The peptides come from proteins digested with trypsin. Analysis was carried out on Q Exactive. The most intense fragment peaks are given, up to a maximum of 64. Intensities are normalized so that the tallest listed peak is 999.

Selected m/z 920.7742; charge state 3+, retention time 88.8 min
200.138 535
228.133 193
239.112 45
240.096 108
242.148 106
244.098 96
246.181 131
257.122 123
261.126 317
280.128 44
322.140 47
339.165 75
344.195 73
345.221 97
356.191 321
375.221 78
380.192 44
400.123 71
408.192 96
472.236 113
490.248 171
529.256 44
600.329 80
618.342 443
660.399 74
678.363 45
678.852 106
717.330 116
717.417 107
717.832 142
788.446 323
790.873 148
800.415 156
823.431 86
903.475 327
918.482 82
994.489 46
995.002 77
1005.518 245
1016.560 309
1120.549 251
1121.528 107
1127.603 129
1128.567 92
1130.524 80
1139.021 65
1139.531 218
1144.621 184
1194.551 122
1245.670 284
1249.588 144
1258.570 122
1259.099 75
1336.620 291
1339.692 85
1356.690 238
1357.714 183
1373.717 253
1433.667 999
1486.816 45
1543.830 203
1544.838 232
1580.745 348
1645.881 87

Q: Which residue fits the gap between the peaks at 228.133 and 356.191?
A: Gap of 128.058 observed, consistent with residue mass 128.059 for glutamine (Q).

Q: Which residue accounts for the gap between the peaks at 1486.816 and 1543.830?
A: They sit 57.014 apart, and that matches glycine (G) (residue mass 57.021).

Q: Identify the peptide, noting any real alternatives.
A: NLQQC(+57.02)EDNNTGIQTQLDAVKDEVK
Match confidence: firm

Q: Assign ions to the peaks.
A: {"y2": 246.18, "y3": 375.22, "y4": 490.25, "y5": 618.34, "y6": 717.42, "y7": 788.45, "y8": 903.48, "y9": 1016.56, "y10": 1144.62, "y11": 1245.67, "y12": 1373.72, "y13": 1486.82, "y14": 1543.83, "y18^2": 994.49, "y20^2": 1139.02, "b2": 228.13, "b3": 356.19, "y4-H2O": 472.24, "y5-H2O": 600.33, "y10-NH3": 1127.60, "y12-NH3": 1356.69, "y12-H2O^2": 678.36, "y12-NH3^2": 678.85, "y20-NH3^2": 1130.52, "y21-NH3^2": 1194.55, "y22-NH3^2": 1258.57, "b3-NH3": 339.17, "a2": 200.14, "int(LQ)": 242.15, "int(QQ)": 257.12, "y14 iso1": 1544.84}

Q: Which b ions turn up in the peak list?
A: b2 and b3.